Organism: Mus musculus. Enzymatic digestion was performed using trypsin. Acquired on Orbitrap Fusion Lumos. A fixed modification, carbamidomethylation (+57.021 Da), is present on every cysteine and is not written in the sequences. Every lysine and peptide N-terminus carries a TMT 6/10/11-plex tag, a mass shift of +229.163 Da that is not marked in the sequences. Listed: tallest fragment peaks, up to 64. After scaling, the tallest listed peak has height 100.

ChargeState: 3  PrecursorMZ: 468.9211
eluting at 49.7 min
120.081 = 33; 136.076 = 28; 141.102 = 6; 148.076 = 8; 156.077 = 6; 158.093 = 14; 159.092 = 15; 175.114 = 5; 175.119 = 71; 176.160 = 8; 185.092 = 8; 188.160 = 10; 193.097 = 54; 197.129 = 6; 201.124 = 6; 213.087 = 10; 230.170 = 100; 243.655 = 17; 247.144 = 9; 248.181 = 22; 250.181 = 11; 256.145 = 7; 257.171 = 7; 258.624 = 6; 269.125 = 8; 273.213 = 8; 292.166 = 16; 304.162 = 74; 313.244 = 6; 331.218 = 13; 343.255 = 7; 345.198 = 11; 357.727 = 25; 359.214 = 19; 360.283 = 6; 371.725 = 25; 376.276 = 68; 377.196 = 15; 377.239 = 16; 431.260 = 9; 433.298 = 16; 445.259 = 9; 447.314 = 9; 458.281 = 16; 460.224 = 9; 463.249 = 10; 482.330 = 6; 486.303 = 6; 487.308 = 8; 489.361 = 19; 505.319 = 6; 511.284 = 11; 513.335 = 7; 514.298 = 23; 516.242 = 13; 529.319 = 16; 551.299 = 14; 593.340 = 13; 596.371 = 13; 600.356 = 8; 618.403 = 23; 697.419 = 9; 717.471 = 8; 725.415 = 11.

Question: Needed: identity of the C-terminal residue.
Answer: Arginine, i.e. R.

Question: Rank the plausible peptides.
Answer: LRNEFPDER, probability 0.99

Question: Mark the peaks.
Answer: 175.119 y1 | 304.162 y2 | 516.242 y4 | 258.624 y4^2 | 343.255 b1 | 250.181 b2^2 | 371.725 b4^2 | 445.259 b5^2 | 551.299 b7^2 | 158.093 y1-17 | 482.330 b2-17 | 596.371 b3-17 | 725.415 b4-17 | 463.249 precursor-17^3 | 120.081 F immonium | 230.170 tag ion